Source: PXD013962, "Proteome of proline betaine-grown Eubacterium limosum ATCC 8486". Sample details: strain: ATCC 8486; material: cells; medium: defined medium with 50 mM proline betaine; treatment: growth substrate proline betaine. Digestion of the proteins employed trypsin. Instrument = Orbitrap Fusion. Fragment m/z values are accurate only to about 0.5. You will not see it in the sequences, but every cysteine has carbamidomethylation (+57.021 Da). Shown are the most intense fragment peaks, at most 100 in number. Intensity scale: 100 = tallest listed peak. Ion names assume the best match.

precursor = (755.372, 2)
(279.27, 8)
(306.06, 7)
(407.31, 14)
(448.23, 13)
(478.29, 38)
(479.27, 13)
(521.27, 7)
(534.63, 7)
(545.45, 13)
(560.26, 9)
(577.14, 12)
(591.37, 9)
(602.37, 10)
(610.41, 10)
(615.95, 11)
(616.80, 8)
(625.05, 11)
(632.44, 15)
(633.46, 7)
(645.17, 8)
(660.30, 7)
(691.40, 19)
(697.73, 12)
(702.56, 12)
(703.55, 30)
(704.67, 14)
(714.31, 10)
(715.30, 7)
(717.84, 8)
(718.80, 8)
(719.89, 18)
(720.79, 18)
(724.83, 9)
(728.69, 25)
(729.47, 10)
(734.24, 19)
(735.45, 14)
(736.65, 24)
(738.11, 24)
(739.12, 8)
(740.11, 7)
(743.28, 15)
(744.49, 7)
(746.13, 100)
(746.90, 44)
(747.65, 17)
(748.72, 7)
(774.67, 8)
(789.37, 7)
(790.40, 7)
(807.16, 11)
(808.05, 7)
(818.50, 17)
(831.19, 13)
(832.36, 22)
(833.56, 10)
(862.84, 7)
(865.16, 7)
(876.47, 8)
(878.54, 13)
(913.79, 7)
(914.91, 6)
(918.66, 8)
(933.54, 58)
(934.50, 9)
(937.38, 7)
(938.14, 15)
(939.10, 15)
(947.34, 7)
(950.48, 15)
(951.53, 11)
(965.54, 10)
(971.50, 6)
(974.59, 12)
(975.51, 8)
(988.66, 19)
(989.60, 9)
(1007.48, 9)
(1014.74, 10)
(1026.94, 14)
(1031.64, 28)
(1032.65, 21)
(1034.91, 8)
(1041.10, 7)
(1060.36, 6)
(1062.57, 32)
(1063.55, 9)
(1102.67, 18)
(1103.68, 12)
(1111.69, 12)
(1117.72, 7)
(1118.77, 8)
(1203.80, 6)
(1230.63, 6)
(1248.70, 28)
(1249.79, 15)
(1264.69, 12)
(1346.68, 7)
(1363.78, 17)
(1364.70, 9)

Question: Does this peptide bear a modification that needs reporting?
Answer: No.

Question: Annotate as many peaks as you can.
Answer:
448.23: b_3+
545.45: y_4+
560.26: b_4-NH3+
625.05: y_10++
632.44: y_5+
633.46: y_5+ M+1
660.30: b_5-H2O+
703.55: y_6+
704.67: y_6+ M+1
746.13: p-H2O++
789.37: b_6-H2O+
878.54: b_7+
933.54: y_8+
934.50: y_8+ M+1
937.38: a_8+
965.54: b_8+
1062.57: y_9+
1063.55: y_9+ M+1
1230.63: y_10-H2O+
1248.70: y_10+
1249.79: y_10+ M+1
1264.69: b_10+
1346.68: b_11-NH3+
1363.78: b_11+
1364.70: b_11+ M+1

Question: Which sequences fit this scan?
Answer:
#1 FNWETEASWLVK, probability 0.99

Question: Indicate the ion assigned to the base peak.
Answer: That peak, m/z 746.13, is p-H2O++: the whole peptide after loss of water.